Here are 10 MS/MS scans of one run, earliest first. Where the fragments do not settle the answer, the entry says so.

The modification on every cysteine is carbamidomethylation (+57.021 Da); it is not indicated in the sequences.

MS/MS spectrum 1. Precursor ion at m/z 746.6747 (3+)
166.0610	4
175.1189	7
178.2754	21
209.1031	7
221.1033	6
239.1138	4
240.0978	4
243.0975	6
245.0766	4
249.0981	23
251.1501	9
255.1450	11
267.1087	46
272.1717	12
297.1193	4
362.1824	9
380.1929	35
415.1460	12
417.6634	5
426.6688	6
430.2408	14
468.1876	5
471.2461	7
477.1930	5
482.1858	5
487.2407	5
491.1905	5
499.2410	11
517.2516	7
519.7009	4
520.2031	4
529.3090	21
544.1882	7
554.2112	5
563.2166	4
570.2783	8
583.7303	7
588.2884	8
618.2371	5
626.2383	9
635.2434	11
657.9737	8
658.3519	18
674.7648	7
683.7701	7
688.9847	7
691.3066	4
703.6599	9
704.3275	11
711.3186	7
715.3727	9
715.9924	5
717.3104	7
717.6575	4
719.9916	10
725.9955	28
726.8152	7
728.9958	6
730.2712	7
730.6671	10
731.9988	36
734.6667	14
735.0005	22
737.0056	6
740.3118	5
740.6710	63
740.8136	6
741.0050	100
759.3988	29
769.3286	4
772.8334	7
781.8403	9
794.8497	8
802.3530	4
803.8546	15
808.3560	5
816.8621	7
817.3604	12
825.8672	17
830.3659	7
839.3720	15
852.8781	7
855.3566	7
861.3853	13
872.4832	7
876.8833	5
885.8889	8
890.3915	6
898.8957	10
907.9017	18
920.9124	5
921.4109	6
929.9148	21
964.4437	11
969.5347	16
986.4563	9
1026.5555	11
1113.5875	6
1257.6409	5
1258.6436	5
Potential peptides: {"EHLHAPEEGSSGPLTEVGTPR + a calcium ion in place of two protons (+37.947 Da) (site open)": "90%"}
From protein: DNA replication licensing factor MCM3 (MCM3, P24279)
Location: 850-870
Organism: Saccharomyces cerevisiae
Fragment assignments: 741.0050 = parent-NH3+++, 740.6710 = parent-H2O+++, 267.1087 = b2, 380.1929 = b3, 759.3988 = y7, 249.0981 = b2-H2O, 529.3090 = y5, 929.9148 = y18++, 658.3519 = y6, 825.8672 = y16++, 969.5347 = y9, 430.2408 = y4, 861.3853 = y17++, 272.1717 = y2, 817.3604 = y16-NH3++, 1026.5555 = y10, 635.2434 = b12++, 499.2410 = b4-H2O, 255.1450 = y2-NH3, 986.4563 = y19++, 251.1501 = int. HL, 362.1824 = b3-H2O, 626.2383 = b12-H2O++, 703.6599 = y20+++, 588.2884 = b5, 657.9737 = y19+++, 570.2783 = b5-H2O, 517.2516 = b4, 872.4832 = y8, 683.7701 = b13++, 209.1031 = int. HA, 852.8781 = y17-NH3++, 855.3566 = b16++, 816.8621 = y16-H2O++, 175.1189 = y1, 674.7648 = b13-H2O++, 740.8136 = b14++ M+1, 1113.5875 = y11, 426.6688 = b7++, 921.4109 = y18-H2O++ M+1, 491.1905 = b8++, 740.3118 = b14++, 1258.6436 = y13 M+1, 554.2112 = b10-H2O++, 1257.6409 = y13, 482.1858 = b8-H2O++, 920.9124 = y18-H2O++, 417.6634 = b7-H2O++, 520.2031 = b9++ M+1, 563.2166 = b10++, 519.7009 = b9++, 239.1138 = a2

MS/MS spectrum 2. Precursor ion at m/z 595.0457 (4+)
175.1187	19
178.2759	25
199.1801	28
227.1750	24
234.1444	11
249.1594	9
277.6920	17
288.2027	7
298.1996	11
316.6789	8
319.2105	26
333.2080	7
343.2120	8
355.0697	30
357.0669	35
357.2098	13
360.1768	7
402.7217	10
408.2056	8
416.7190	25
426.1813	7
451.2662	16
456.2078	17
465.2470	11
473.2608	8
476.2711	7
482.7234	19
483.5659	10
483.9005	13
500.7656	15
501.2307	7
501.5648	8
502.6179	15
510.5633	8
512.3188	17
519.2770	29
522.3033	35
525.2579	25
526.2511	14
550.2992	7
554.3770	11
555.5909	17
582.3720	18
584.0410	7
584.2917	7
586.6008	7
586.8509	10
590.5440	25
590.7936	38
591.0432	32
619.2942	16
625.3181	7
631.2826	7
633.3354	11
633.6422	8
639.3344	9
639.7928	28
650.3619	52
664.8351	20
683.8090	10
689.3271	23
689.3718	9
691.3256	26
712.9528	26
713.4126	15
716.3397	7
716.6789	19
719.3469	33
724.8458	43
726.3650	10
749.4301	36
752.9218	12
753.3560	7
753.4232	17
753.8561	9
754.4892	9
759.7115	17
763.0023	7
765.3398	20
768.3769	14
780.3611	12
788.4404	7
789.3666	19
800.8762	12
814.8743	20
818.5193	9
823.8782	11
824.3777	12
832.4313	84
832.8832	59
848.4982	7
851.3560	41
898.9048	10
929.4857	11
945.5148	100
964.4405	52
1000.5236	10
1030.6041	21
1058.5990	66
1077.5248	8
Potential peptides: {"TKRPVMSEAVNDYVVQAYIR with a calcium ion in place of two protons (+37.947 Da); the site is not settled": "90%"}
From protein: DNA replication licensing factor MCM7 (MCM7, P38132)
Location: 647-666
Organism: Saccharomyces cerevisiae
Fragment assignments: 832.8832 = y14++, 650.3619 = y5, 724.8458 = y12++, 590.7936 = parent-NH3++++, 749.4301 = y6, 522.3033 = y4, 591.0432 = parent-NH3++++ M+1, 639.7928 = y10++, 590.5440 = parent-H2O++++, 689.3271 = y11++, 765.3398 = b13++, 814.8743 = b14++, 716.6789 = y18+++, 175.1187 = y1, 789.3666 = y13++, 582.3720 = b5, 456.2078 = b12+++, 619.2942 = b16+++, 451.2662 = y3, 713.4126 = b6, 500.7656 = b9++, 357.2098 = b6++, 824.3777 = y14-NH3++, 780.3611 = y13-H2O++, 465.2470 = b8++, 929.4857 = b8, 554.3770 = a5, 633.3354 = y5-NH3, 823.8782 = y14-H2O++, 1000.5236 = b9, 683.8090 = b12++, 510.5633 = b13+++, 288.2027 = y2, 848.4982 = y7, 550.2992 = b10++, 631.2826 = y10-NH3++

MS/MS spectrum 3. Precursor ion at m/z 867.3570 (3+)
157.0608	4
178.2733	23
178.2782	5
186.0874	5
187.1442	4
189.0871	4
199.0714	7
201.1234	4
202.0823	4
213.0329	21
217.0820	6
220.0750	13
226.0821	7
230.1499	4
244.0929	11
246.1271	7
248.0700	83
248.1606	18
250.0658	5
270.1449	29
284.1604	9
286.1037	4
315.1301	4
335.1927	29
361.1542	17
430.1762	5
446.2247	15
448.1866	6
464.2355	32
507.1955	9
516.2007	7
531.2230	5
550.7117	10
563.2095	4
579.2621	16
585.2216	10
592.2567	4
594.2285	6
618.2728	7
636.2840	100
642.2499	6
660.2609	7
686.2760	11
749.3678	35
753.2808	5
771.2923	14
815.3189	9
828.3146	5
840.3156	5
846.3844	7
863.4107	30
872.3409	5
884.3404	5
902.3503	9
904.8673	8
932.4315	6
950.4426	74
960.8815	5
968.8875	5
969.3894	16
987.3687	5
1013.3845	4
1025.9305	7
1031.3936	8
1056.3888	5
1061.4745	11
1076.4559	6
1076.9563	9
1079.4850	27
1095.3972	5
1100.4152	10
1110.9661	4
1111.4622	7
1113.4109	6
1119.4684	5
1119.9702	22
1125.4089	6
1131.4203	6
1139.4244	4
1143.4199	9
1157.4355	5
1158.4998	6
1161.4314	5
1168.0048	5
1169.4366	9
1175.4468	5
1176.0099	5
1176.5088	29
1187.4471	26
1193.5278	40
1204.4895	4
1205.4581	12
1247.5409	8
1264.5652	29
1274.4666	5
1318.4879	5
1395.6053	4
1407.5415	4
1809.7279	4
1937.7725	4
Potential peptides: {"SCLSTIESESSMANESNIGDESTK with an aluminium ion in place of three protons (+23.958 Da) (unlocalised)": "90%"}
From protein: Minichromosome maintenance protein 5 (MCM5, P29496)
Location: 210-233
Organism: Saccharomyces cerevisiae
Fragment assignments: 636.2840 = y6, 248.0700 = b2, 950.4426 = y9, 1193.5278 = y11, 749.3678 = y7, 464.2355 = y4, 863.4107 = y8, 335.1927 = y3, 1264.5652 = y12, 1176.5088 = y11-NH3, 1079.4850 = y10, 1187.4471 = b11-H2O, 248.1606 = y2, 361.1542 = b3, 579.2621 = y5, 446.2247 = y4-H2O, 220.0750 = a2, 1205.4581 = b11, 1061.4745 = y10-H2O, 244.0929 = int. NE, 1100.4152 = b10-H2O, 815.3189 = b7, 902.3503 = b8, 1031.3936 = b9, 1247.5409 = y12-NH3, 846.3844 = y8-NH3, 1111.4622 = y21-H2O++, 226.0821 = int. NE-H2O, 199.0714 = int. SE-H2O, 618.2728 = y6-H2O, 932.4315 = y9-H2O, 217.0820 = int. SE, 448.1866 = b4, 884.3404 = b8-H2O, 430.1762 = b4-H2O, 531.2230 = b5-H2O, 1168.0048 = y22-H2O++, 1318.4879 = b12-H2O, 186.0874 = int. AN, 1395.6053 = y13, 1407.5415 = b13, 201.1234 = int. LS, 1013.3845 = b9-H2O, 315.1301 = int. ANE, 202.0823 = int. SN, 189.0871 = int. ST, 230.1499 = y2-H2O

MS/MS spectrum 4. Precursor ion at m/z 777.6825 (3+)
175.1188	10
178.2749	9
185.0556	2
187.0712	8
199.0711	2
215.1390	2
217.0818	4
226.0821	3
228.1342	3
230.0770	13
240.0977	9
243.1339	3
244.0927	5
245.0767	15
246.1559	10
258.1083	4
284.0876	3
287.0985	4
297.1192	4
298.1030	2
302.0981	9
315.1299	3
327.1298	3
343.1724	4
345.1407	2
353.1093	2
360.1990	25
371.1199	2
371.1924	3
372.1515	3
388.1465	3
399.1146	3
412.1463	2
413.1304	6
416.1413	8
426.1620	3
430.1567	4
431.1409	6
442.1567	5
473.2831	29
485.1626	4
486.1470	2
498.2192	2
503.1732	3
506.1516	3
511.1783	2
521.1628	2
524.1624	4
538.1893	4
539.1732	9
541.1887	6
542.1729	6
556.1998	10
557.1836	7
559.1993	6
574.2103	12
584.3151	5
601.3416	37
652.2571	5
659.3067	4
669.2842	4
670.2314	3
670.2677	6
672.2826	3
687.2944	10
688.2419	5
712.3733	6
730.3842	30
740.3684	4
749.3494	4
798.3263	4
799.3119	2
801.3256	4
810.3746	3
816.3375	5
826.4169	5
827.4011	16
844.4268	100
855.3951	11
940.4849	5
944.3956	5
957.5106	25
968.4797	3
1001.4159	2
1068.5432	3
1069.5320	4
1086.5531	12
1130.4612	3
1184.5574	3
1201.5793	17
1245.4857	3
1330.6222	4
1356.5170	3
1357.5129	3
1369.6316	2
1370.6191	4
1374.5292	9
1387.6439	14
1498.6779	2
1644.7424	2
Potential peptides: {"NN[Deamidated]GESAIEQGEDEINEQLNAR": "90%", "N[Deamidated]NGESAIEQGEDEINEQLNAR": "5%"}
Same sequence; the site is what is uncertain.
Mods: deamidation on N2
Error: -0.1 ppm
Matched intensity: 83%
From protein: DNA replication licensing factor MCM2 (MCM2, P29469)
Location: 721-741
Organism: Saccharomyces cerevisiae
Fragment assignments, assuming the first: 844.4268 = y7, 601.3416 = y5, 730.3842 = y6, 473.2831 = y4, 360.1990 = y3, 957.5106 = y8, 1201.5793 = y10, 827.4011 = y7-NH3, 245.0767 = int. ED, 1387.6439 = y12, 230.0770 = b2, 574.2103 = b6, 1086.5531 = y9, 246.1559 = y2, 687.2944 = b7, 175.1188 = y1, 556.1998 = b6-H2O, 302.0981 = int. N[Deamidated]GE, 1374.5292 = b13, 240.0977 = int. EQ-H2O, 416.1413 = b4, 187.0712 = int. GE, 557.1836 = b6-NH3, 712.3733 = y6-H2O, 670.2677 = b7-NH3, 431.1409 = int. GEDE, 940.4849 = y8-NH3, 816.3375 = b8, 944.3956 = b9, 584.3151 = y5-NH3, 244.0927 = int. NE, 826.4169 = y7-H2O, 430.1567 = int. QGED, 1069.5320 = y9-NH3, 669.2842 = b7-H2O, 297.1192 = int. EQG-H2O, 1370.6191 = y12-NH3, 1330.6222 = y11, 258.1083 = int. EQ, 343.1724 = y3-NH3, 287.0985 = b3, 485.1626 = b5-H2O, 798.3263 = b8-H2O, 217.0818 = int. ES, 749.3494 = y13-H2O++, 243.1339 = int. IE, 1245.4857 = b12, 284.0876 = int. N[Deamidated]GE-H2O, 388.1465 = a4, 372.1515 = int. NEQ, 1184.5574 = y10-NH3, 399.1146 = b4-NH3, 1357.5129 = b13-NH3, 503.1732 = b5, 226.0821 = int. NE-H2O, 315.1299 = int. EQG, 1356.5170 = b13-H2O, 228.1342 = int. IN, 371.1924 = int. IEQ, 1130.4612 = b11, 1068.5432 = y9-H2O, 345.1407 = int. GESA, 1369.6316 = y12-H2O, 1001.4159 = b10, 799.3119 = b8-NH3, 1498.6779 = y13-NH3, 215.1390 = int. IE-CO, 1644.7424 = y14, 199.0711 = int. ES-H2O, 486.1470 = b5-NH3

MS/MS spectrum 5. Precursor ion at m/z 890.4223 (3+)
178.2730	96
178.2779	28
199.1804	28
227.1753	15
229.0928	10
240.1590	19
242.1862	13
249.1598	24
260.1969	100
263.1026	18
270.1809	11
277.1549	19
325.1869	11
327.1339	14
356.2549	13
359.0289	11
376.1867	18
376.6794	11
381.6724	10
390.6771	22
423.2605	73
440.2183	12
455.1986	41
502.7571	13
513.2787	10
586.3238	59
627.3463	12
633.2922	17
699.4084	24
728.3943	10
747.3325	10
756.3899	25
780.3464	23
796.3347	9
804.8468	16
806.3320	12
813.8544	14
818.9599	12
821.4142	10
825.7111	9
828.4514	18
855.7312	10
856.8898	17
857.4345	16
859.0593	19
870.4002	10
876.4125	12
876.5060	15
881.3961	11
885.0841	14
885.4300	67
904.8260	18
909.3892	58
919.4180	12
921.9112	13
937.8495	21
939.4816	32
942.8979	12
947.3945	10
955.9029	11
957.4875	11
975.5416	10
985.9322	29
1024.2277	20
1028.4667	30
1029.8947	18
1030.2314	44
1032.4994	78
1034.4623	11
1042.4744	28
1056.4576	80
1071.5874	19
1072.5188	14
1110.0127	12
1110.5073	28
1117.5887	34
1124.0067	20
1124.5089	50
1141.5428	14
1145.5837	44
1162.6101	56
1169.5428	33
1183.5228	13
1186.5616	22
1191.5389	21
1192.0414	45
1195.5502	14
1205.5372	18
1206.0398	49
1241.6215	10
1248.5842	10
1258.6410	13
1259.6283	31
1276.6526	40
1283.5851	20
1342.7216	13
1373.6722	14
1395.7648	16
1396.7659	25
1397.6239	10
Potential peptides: {"ILDEREEFINNTTDEELYYIK plus a sodium ion in place of a proton (+21.982 Da), site not determined": "90%"}
From protein: DNA replication licensing factor MCM4 (MCM4, P30665)
Location: 208-228
Organism: Saccharomyces cerevisiae
Fragment assignments: 260.1969 = y2, 1032.4994 = b8, 423.2605 = y3, 885.4300 = b7, 586.3238 = y4, 1124.5089 = b18++ M+1, 1206.0398 = b19++ M+1, 1145.5837 = b9, 1117.5887 = a9, 939.4816 = y7-H2O, 1259.6283 = b10, 985.9322 = b16++, 199.1804 = a2, 1042.4744 = b17++, 756.3899 = b6, 699.4084 = y5, 1124.0067 = b18++, 1205.5372 = b19++, 828.4514 = y6, 856.8898 = b14++, 857.4345 = a7, 227.1753 = b2, 1373.6722 = b11, 1195.5502 = y9, 242.1862 = y2-H2O, 440.2183 = int. LYY, 627.3463 = b5, 957.4875 = y7, 1241.6215 = b10-H2O, 728.3943 = a6

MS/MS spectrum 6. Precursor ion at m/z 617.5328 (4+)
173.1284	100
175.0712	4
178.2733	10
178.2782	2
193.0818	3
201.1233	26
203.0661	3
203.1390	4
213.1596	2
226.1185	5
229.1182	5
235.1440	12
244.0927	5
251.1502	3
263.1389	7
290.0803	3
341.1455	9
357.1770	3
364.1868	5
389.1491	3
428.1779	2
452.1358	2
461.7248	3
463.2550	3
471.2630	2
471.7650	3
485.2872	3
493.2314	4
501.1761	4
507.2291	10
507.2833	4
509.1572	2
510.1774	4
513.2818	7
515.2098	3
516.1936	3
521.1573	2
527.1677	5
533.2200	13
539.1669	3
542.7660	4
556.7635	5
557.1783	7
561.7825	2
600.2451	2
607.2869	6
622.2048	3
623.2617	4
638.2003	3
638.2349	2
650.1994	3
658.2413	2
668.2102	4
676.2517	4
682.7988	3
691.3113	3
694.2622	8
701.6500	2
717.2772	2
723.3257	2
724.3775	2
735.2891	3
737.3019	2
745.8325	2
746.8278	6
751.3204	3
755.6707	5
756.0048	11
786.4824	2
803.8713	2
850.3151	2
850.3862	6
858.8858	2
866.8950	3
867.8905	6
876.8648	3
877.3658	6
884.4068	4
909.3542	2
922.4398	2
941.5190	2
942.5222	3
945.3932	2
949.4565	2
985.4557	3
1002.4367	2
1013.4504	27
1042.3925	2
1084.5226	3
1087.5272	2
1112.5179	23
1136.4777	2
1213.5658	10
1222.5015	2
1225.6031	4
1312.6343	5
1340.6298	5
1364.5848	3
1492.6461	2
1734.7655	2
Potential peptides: {"TVYVIHPNCEVLDQLEPQDSS with an aluminium ion in place of three protons (+23.958 Da); the site is not settled": "40%", "other": "60%"}
Fragment assignments: 173.1284 = a2, 201.1233 = b2, 533.2200 = y5, 1213.5658 = b10, 341.1455 = int. PQD, 513.2818 = int. YVIH, 607.2869 = b10++, 1312.6343 = b11, 364.1868 = b3, 175.0712 = y2-H2O, 668.2102 = y6-H2O, 542.7660 = b9++, 501.1761 = int. PNCE, 510.1774 = int. DQLE[Cation:Al], 193.0818 = y2, 463.2550 = b4, 515.2098 = y5-H2O, 389.1491 = int. CEV, 357.1770 = int. LDQ, 1084.5226 = b9, 516.1936 = y5-NH3, 1042.3925 = y9, 600.2451 = int. PNCEV, 428.1779 = int. PQDS, 909.3542 = y8-H2O

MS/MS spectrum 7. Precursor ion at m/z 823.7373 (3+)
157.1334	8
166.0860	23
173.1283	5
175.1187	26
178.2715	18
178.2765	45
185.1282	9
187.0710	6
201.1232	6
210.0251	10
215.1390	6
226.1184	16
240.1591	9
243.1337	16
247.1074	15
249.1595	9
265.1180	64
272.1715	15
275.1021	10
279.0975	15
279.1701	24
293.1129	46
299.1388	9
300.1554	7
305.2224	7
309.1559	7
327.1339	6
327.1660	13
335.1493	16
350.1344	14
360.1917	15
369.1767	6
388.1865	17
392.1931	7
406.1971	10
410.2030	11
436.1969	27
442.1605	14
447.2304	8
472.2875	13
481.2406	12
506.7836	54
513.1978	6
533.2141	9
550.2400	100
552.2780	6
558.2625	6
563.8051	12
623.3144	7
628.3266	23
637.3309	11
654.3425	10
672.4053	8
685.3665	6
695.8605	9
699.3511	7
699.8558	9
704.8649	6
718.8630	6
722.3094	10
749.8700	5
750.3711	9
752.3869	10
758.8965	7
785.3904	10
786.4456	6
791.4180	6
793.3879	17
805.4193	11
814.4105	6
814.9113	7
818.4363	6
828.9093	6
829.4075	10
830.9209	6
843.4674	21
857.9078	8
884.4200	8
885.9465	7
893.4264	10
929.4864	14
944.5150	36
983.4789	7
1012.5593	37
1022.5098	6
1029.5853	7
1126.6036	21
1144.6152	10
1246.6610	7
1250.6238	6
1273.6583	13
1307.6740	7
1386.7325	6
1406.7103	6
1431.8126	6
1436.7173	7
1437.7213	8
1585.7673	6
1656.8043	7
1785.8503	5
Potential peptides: {"HTTS[Phospho]ITINNFNSITGNTVSLPR picked at isotope +2": "35%", "HT[Phospho]TSITINNFNSITGNTVSLPR picked at isotope +2": "20%", "HTTSIT[Phospho]INNFNSITGNTVSLPR picked at isotope +2": "15%", "HTT[Phospho]SITINNFNSITGNTVSLPR picked at isotope +2": "10%", "other": "20%"}
Same sequence; the site is what is uncertain.
Fragment assignments, assuming the first: 944.5150 = y9, 175.1187 = y1, 843.4674 = y8, 272.1715 = y2, 472.2875 = y4, 672.4053 = y6, 623.3144 = b6-H3PO4, 786.4456 = y7

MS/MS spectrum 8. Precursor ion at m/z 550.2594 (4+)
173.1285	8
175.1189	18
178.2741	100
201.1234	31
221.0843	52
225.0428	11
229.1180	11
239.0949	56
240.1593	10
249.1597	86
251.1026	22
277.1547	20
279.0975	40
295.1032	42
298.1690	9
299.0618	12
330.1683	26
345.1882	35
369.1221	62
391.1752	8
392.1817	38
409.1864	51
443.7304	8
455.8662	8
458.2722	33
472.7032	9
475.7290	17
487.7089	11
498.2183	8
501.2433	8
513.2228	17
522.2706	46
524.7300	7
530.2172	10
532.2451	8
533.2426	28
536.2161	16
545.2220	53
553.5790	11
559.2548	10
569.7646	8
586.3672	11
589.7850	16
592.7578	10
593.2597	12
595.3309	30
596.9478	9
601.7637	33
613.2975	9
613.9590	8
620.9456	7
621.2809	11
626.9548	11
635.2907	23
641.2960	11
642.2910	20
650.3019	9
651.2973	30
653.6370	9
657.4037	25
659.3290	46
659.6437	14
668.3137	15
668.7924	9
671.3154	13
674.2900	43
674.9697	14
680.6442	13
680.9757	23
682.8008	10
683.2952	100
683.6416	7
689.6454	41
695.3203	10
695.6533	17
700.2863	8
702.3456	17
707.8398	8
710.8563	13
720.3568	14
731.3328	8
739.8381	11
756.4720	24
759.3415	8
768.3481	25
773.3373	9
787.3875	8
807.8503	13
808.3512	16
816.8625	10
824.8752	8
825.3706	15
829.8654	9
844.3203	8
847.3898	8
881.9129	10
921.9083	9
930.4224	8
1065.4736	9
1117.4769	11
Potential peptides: {"IYDLNTIYIDYQHLSM[Oxidation]R with an aluminium ion in place of three protons (+23.958 Da); the site is not settled": "90%"}
From protein: DNA replication licensing factor MCM6 (MCM6, P53091)
Location: 145-161
Organism: Saccharomyces cerevisiae
Fragment assignments: 683.2952 = y10++, 249.1597 = a2, 545.2220 = y8++, 409.1864 = y3, 659.3290 = y5, 522.2706 = y4, 674.2900 = y10-H2O++, 392.1817 = b3, 345.1882 = y3-CH4SO, 601.7637 = y9++, 458.2722 = y4-CH4SO, 651.2973 = y10-CH4SO++, 595.3309 = y5-CH4SO, 330.1683 = y5++, 277.1547 = b2, 175.1189 = y1, 475.7290 = y7++, 695.6533 = y16+++, 702.3456 = b6-H2O, 513.2228 = y8-CH4SO++, 536.2161 = y8-H2O++, 720.3568 = b6, 593.2597 = y9-H2O++ M+1, 739.8381 = y11++, 641.2960 = y15+++, 592.7578 = y9-H2O++, 298.1690 = y5-CH4SO++, 569.7646 = y9-CH4SO++, 707.8398 = y11-CH4SO++, 787.3875 = y6, 455.8662 = y10+++, 847.3898 = y13++, 930.4224 = b15-NH3++, 391.1752 = y3-H2O, 443.7304 = y7-CH4SO++

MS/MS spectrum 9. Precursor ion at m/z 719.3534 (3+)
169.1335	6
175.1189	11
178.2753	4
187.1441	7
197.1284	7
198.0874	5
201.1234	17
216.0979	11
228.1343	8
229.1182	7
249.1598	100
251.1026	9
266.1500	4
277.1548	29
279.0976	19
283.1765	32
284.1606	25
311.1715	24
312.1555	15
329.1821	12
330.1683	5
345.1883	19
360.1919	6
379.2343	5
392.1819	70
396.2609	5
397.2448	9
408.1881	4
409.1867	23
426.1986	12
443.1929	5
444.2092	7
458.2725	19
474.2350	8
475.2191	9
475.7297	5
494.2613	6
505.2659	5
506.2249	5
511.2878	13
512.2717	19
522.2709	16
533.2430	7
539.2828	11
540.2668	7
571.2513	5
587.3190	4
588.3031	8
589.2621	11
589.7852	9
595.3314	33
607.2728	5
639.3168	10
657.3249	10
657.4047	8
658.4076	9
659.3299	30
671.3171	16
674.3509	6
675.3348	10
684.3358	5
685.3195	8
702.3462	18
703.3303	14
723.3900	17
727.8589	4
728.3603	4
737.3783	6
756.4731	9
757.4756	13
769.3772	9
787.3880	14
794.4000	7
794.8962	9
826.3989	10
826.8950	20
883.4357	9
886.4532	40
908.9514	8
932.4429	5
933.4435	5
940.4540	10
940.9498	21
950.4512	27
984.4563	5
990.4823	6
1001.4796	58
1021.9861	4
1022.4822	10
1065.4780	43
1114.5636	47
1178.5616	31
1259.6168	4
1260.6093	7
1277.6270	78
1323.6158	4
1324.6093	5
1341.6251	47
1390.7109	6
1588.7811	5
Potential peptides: {"IYDLNT[Dehydrated]IYIDYQHLSM[Oxidation]R": "90%"}
Mods: dehydration on T6 and oxidation on M16
Error: -1.1 ppm
Matched intensity: 70%
From protein: DNA replication licensing factor MCM6 (MCM6, P53091)
Location: 145-161
Organism: Saccharomyces cerevisiae
Fragment assignments: 249.1598 = a2, 1277.6270 = y10-CH4SO, 392.1819 = b3, 1001.4796 = y8-CH4SO, 1341.6251 = y10, 1114.5636 = y9-CH4SO, 1065.4780 = y8, 886.4532 = y7-CH4SO, 595.3314 = y5-CH4SO, 1178.5616 = y9, 659.3299 = y5, 277.1548 = b2, 950.4512 = y7, 311.1715 = int. LNT[Dehydrated], 409.1867 = y3, 940.9498 = y15++ M+1, 458.2725 = y4-CH4SO, 345.1883 = y3-CH4SO, 702.3462 = b6, 723.3900 = y6-CH4SO, 522.2709 = y4, 671.3171 = y10++, 787.3880 = y6, 426.1986 = int. DLNT[Dehydrated], 175.1189 = y1, 1022.4822 = y16++ M+1, 639.3168 = y10-CH4SO++, 940.4540 = y15++, 826.3989 = y13++, 794.8962 = y13-CH4SO++ M+1, 589.7852 = y9++, 769.3772 = y12++, 908.9514 = b15-H2O++, 685.3195 = b6-NH3, 474.2350 = int. NT[Dehydrated]IY, 533.2430 = y8++, 794.4000 = y13-CH4SO++, 737.3783 = y12-CH4SO++, 674.3509 = a6, 360.1919 = int. T[Dehydrated]IY, 1390.7109 = y11-CH4SO, 684.3358 = b6-H2O, 506.2249 = int. YDLN, 475.7297 = y7++, 505.2659 = b4, 933.4435 = y7-H2O M+1, 330.1683 = y5++, 1324.6093 = y10-NH3, 932.4429 = y7-H2O, 1021.9861 = y16++, 728.3603 = y11++ M+1, 727.8589 = y11++, 1323.6158 = y10-H2O

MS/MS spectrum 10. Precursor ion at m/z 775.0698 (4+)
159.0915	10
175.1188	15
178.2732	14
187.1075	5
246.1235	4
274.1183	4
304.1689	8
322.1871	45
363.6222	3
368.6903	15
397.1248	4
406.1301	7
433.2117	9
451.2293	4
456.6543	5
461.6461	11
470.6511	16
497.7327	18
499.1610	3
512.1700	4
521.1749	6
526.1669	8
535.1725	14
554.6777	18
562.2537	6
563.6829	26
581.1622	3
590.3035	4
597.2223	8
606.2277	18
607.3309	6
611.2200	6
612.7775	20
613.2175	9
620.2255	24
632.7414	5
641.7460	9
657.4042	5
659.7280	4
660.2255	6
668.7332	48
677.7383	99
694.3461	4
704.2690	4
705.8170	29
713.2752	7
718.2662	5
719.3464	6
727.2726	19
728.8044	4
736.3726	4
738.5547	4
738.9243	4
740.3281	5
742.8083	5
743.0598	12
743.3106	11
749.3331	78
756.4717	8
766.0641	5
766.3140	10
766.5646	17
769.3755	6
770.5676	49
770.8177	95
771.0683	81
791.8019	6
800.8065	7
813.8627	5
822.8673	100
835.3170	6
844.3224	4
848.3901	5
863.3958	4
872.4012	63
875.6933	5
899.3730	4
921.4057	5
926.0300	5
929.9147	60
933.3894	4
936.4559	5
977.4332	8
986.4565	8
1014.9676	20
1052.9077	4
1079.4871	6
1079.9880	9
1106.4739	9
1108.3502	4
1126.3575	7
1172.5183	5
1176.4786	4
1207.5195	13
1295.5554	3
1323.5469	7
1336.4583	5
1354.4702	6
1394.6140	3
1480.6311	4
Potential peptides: {"EGNTANEGEEGLDVFSWTEEEEREFR with a calcium ion in place of two protons (+37.947 Da); the site is not settled": "90%"}
From protein: DNA replication licensing factor MCM2 (MCM2, P29469)
Location: 460-485
Organism: Saccharomyces cerevisiae
Fragment assignments: 822.8673 = y12++, 770.8177 = parent-NH3++++, 771.0683 = parent-NH3++++ M+1, 749.3331 = y11++, 872.4012 = y13++, 929.9147 = y14++, 770.5676 = parent-H2O++++, 322.1871 = y2, 705.8170 = y10++, 1014.9676 = y16++, 612.7775 = y9++, 497.7327 = y7++, 368.6903 = y5++, 175.1188 = y1, 1207.5195 = y9-NH3, 743.0598 = y25++++ M+1, 743.3106 = y25++++ M+2, 159.0915 = immonium W, 433.2117 = y6++, 1106.4739 = y8-NH3, 1079.9880 = y17++ M+1, 986.4565 = y15++, 304.1689 = y4++, 977.4332 = y7-NH3, 1126.3575 = b11, 719.3464 = y5-NH3, 562.2537 = y8++, 1354.4702 = b13, 607.3309 = y4, 1079.4871 = y17++, 848.3901 = y6-NH3, 813.8627 = y12-H2O++, 742.8083 = y25++++, 1172.5183 = y19++, 921.4057 = y14-NH3++, 740.3281 = y11-H2O++, 875.6933 = y21+++, 1336.4583 = b13-H2O, 1480.6311 = y11-NH3, 736.3726 = y5, 863.3958 = y13-H2O++, 246.1235 = int. SW-CO, 451.2293 = y3, 274.1183 = int. SW, 899.3730 = y22+++, 590.3035 = y4-NH3, 1108.3502 = b11-H2O

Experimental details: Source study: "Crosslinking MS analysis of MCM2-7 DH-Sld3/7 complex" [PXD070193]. The sample derives from Saccharomyces cerevisiae. Protease: trypsin. Instrument: Orbitrap Fusion Lumos.